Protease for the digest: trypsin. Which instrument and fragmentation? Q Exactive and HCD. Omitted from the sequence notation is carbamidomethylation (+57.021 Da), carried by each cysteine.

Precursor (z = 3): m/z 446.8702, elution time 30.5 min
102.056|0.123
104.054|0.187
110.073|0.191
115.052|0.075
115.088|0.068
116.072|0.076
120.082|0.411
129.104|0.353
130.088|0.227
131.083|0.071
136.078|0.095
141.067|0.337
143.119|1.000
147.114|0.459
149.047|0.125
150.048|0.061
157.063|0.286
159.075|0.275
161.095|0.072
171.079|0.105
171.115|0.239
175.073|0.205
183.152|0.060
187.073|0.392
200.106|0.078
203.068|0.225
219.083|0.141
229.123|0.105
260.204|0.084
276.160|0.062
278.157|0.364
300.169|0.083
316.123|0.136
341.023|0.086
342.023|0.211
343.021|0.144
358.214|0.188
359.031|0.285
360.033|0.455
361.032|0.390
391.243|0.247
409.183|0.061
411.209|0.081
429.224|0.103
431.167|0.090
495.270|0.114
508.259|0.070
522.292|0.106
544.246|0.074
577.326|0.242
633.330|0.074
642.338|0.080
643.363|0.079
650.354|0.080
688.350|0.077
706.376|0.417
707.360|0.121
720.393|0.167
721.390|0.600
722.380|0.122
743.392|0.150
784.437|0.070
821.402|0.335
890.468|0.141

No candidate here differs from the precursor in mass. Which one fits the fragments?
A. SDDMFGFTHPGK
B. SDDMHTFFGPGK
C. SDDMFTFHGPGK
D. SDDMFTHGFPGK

Selected: C, SDDMFTFHGPGK. The b and y ions that match come to 4 for A, 4 for B, 7 for C and 5 for D.

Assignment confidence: very strong, 99%
Peak assignments: Imm-M at 104.054 | Imm-H at 110.073 | Imm-F at 120.082 | y1-H2O at 129.104 | y1-NH3 at 130.088 | y1 at 147.114 | a2 at 175.073 | b2 at 203.068 | y4 at 358.214 | y5 at 495.270 | y6 at 642.338 | y7 at 743.392 | y8 at 890.468